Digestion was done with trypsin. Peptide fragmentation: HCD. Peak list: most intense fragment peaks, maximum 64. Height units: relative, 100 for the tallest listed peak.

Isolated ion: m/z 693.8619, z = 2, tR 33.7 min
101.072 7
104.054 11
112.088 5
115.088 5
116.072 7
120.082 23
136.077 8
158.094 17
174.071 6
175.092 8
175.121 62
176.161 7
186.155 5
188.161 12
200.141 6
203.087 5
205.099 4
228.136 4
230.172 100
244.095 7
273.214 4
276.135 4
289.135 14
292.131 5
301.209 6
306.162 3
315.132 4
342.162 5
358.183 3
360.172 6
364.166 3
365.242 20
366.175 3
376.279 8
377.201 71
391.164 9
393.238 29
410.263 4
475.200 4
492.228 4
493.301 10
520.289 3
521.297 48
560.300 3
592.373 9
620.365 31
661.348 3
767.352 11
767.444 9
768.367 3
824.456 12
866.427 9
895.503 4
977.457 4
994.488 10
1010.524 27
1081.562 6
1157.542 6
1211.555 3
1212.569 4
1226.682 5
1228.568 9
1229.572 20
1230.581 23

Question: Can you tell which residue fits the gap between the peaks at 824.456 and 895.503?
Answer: Spacing 71.047 -> alanine (A), residue mass 71.037.

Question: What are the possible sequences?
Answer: (tmt)-YQVFGADAMR - firm

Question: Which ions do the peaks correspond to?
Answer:
175.12 y1+ +R
306.16 y2+ +M
377.20 y3+ +A
492.23 y4+ +D
767.35 y7+ +FGA
866.43 y8+ +V
994.49 y9+ +Q
393.24 b1+ +(tmt)-Y
521.30 b2+ +Q
620.37 b3+ +V
767.44 b4+ +F
824.46 b5+ +G
895.50 b6+ +A
1010.52 b7+ +D
1081.56 b8+ +A
158.09 y1-NH3+
289.14 y2-NH3+
360.17 y3-NH3+
475.20 y4-NH3+
977.46 y9-NH3+
365.24 a1+
493.30 a2+
592.37 a3+
175.09 int(AM-CO)
200.14 int(QV-CO)
203.09 int(AM)
205.10 int(FG)
228.14 int(QV)
244.10 int(GAD)
276.14 int(FGA)
315.13 int(GADA)
391.16 int(FGAD)
101.07 immonium Q
104.05 immonium M
112.09 immonium R-NH3
120.08 immonium F
136.08 immonium Y
230.17 intact tag

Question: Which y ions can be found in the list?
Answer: y1, y2, y3, y4, y7, y8 and y9.

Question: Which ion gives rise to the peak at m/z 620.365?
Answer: That's b3+ at m/z 620.365, in other words the first 3 residues (YQV), charge 1+.